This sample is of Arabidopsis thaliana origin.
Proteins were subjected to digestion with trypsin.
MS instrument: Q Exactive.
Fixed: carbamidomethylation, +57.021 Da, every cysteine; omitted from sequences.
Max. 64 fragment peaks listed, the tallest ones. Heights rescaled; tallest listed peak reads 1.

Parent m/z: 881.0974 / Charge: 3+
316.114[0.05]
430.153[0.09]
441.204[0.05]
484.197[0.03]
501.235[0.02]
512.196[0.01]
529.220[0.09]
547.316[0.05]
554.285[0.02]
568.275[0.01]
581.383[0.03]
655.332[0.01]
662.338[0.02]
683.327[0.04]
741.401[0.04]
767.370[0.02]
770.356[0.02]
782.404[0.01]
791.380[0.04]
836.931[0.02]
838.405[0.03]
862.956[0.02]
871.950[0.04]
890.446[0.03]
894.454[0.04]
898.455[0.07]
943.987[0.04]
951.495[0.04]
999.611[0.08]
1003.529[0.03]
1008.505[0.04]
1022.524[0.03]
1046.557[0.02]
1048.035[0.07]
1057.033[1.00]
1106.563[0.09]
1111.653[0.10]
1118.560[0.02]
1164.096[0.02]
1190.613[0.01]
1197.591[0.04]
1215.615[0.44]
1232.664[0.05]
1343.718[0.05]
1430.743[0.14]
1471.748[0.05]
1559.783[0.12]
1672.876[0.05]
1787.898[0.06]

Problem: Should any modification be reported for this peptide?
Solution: The answer is no.

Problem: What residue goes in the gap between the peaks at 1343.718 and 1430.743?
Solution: Here the gap is 87.025, a match for serine (S) with its residue mass of 87.032.

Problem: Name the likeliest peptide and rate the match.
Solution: DEANVPEVDLESKPDLVEDLGTEK, firm, 99%

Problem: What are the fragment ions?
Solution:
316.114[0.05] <b3>
430.153[0.09] <b4>
441.204[0.05] <none>
484.197[0.03] <none>
501.235[0.02] <a5>
512.196[0.01] <b5-NH3>
529.220[0.09] <b5>
547.316[0.05] <y5>
554.285[0.02] <internal PEVDL>
568.275[0.01] <none>
581.383[0.03] <none>
655.332[0.01] <none>
662.338[0.02] <y6>
683.327[0.04] <internal PEVDLE>
741.401[0.04] <none>
767.370[0.02] <none>
770.356[0.02] <none>
782.404[0.01] <none>
791.380[0.04] <y7>
836.931[0.02] <y15²⁺>
838.405[0.03] <none>
862.956[0.02] <none>
871.950[0.04] <none>
890.446[0.03] <y8>
894.454[0.04] <y16²⁺>
898.455[0.07] <none>
943.987[0.04] <y17²⁺>
951.495[0.04] <none>
999.611[0.08] <none>
1003.529[0.03] <y9>
1008.505[0.04] <y18²⁺>
1022.524[0.03] <none>
1046.557[0.02] <none>
1048.035[0.07] <y19-H2O²⁺>
1057.033[1.00] <y19²⁺>
1106.563[0.09] <y20²⁺>
1111.653[0.10] <none>
1118.560[0.02] <y10>
1164.096[0.02] <none>
1190.613[0.01] <none>
1197.591[0.04] <y11-H2O>
1215.615[0.44] <y11>
1232.664[0.05] <none>
1343.718[0.05] <y12>
1430.743[0.14] <y13>
1471.748[0.05] <none>
1559.783[0.12] <y14>
1672.876[0.05] <y15>
1787.898[0.06] <y16>

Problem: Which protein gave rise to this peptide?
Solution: SufE-like protein 1, chloroplastic/mitochondrial (SUFE1, Q84W65), residues 242 to 265 (other genes whose proteins hold it: 1).

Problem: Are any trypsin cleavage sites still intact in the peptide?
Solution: The peptide contains none.

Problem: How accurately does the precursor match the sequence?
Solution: Compared with the calculated m/z (881.0957), the error amounts to +1.9 ppm.

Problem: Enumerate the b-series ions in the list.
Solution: b3, b4 and b5.